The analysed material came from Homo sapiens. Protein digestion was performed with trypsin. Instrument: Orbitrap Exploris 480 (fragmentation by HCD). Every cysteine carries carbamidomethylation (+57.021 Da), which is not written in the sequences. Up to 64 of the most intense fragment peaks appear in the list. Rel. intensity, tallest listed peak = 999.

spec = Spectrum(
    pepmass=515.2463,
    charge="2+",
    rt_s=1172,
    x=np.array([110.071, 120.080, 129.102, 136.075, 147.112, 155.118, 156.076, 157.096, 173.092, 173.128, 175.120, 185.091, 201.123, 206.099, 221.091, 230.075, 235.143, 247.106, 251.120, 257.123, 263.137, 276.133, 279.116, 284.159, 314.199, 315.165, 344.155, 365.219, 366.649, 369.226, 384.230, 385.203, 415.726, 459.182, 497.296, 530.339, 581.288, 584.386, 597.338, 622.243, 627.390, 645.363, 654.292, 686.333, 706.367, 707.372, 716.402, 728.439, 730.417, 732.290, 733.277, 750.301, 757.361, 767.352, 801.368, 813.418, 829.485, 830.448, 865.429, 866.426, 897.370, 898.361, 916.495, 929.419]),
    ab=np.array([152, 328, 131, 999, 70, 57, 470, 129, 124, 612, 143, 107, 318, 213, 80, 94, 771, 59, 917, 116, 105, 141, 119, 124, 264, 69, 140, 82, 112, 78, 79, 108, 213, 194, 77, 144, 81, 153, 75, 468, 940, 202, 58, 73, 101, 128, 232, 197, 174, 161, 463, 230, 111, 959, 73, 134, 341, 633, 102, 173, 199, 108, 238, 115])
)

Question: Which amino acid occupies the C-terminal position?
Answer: Lysine, K.

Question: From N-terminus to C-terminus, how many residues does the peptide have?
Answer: The peptide is 9 residues long.

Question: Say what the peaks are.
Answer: y1+ at 147.112 | y3+ at 365.219 | y5+ at 581.288 | y7+ at 767.352 | y8+ at 866.426 | b2+ at 263.137 | y1-H2O+ at 129.102 | y2-NH3+ at 201.123 | a2+ at 235.143 | Imm-F at 120.080 | Imm-Y at 136.075

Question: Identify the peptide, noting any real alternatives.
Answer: YVGETDFAK
Certainty: 0.99
Other contenders: -

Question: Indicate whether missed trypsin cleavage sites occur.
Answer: No missed cleavages.

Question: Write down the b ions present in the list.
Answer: b2.

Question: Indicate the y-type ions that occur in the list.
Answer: y1, y3, y5, y7 and y8.